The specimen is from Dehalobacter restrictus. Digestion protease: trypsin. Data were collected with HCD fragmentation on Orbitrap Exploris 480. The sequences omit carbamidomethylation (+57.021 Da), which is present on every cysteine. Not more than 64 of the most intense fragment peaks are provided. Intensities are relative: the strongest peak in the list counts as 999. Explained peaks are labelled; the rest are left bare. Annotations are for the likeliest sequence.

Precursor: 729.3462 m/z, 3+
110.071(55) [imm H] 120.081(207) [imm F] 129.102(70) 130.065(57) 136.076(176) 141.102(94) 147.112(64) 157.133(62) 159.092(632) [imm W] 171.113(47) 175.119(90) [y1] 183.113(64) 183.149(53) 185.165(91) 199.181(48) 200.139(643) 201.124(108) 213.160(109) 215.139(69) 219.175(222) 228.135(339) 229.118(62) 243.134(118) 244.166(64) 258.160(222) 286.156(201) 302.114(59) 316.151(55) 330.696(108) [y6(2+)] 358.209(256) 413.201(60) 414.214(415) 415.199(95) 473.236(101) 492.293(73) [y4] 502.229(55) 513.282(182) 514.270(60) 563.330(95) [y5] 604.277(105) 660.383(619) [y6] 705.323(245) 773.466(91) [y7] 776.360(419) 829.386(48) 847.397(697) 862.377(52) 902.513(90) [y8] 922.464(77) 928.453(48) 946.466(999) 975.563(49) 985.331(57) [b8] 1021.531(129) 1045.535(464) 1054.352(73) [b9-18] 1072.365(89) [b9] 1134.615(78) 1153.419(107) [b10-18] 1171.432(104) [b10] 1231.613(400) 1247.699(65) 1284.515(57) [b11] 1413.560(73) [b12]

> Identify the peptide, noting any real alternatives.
{"(-17.03)-QCWMSHGDSVLELPAGFIR": "99%"}

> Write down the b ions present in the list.
b8, b9, b10, b11 and b12.

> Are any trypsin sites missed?
No, none.

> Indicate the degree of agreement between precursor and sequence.
The calculated m/z comes out at 729.3434, for an error of +3.8 ppm.

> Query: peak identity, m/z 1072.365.
The peak at m/z 1072.365 is b9: the first 9 residues (QCWMSHGDS), charge 1+.